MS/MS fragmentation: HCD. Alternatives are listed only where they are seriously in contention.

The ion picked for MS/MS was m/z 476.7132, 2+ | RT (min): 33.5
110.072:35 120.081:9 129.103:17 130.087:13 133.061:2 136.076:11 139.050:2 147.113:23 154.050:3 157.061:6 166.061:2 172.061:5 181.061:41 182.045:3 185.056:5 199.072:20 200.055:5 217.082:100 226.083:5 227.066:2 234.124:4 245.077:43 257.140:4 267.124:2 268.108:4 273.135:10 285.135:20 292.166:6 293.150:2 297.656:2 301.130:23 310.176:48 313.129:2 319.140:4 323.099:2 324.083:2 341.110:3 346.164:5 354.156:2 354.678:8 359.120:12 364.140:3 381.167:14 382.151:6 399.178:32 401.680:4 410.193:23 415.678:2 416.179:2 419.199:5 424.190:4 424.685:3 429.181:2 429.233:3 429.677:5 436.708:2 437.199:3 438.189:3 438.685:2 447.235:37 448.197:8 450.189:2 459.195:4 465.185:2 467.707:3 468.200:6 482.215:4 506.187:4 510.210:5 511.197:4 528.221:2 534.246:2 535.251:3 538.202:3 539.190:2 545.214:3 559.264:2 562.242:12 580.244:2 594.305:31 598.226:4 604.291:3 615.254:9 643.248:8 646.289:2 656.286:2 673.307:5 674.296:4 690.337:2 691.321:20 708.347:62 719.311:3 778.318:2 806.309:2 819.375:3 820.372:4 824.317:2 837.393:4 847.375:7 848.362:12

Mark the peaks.
147.113 y1 +K; 310.176 y2 +Y; 447.235 y3 +H; 594.305 y4 +F; 297.656 y4^2+; 708.347 y5 +N; 354.678 y5^2+; 837.393 y6 +E; 419.199 y6^2+; 245.077 b2 +DE; 359.120 b3 +N; 506.187 b4 +F; 643.248 b5 +H; 806.309 b6 +Y; 129.103 y1-H2O; 130.087 y1-NH3; 292.166 y2-H2O; 293.150 y2-NH3; 691.321 y5-NH3; 346.164 y5-NH3^2+; 819.375 y6-H2O; 410.193 y6-H2O^2+; 227.066 b2-H2O; 341.110 b3-H2O; 217.082 a2; 615.254 a5; 778.318 a6; 467.707 precursor-H2O^2+; 468.200 precursor-NH3^2+; 257.140 FH-CO internal; 273.135 HY-CO internal; 285.135 FH internal; 301.130 HY internal; 399.178 NFH internal; 448.197 FHY internal; 528.221 ENFH internal; 562.242 NFHY internal; 110.072 imm H; 120.081 imm F; 136.076 imm Y

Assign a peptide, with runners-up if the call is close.
DENFHYK
Confidence: near certain

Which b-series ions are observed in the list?
b2, b3, b4, b5 and b6.

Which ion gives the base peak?
The peak at m/z 217.082 is a2: the first 2 residues (DE), charge 1+, minus CO.

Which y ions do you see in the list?
y1, y2, y3, y4, y5 and y6.

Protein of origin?
Peptidyl-prolyl cis-trans isomerase D (PPID, Q08752), residues 105 to 111.